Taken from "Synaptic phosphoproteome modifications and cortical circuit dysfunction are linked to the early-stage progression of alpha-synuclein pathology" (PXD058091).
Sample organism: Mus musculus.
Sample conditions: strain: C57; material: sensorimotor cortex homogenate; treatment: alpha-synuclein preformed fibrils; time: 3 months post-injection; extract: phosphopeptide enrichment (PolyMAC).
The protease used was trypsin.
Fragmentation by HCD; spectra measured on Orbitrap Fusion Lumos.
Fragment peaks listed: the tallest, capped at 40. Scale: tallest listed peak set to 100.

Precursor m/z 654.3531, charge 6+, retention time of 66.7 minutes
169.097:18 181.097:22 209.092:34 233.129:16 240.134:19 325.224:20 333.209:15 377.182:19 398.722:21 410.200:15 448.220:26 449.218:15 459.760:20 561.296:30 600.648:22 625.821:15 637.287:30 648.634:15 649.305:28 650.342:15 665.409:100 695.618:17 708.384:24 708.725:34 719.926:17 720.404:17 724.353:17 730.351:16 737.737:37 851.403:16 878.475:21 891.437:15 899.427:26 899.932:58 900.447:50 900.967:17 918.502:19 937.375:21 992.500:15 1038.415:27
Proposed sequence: [-17.0265]-QPPAALIKPASSPPSQSASPVKPPSPGT[+79.9663]PALHVPAKPPR, less likely, 15%; alternatively [-17.0265]-QPPAALIKPASS[+79.9663]PPSQSASPVKPPSPGTPALHVPAKPPR, less likely, 15%; alternatively [-17.0265]-QPPAALIKPASSPPSQSASPVKPPS[+79.9663]PGTPALHVPAKPPR, less likely, 10%; alternatively [-17.0265]-QPPAALIKPASSPPSQSAS[+79.9663]PVKPPSPGTPALHVPAKPPR, less likely, 10%
Same sequence; the site is what is uncertain.
Fragment annotation for the first candidate: 665.41 is y6, 708.73 is b22^3 iso1, 209.09 is b2, 561.30 is b6, 448.22 is b5, 708.38 is b22^3, 181.10 is a2, 325.22 is internal PVK, 377.18 is b4, 240.13 is internal PAA, 333.21 is y6^2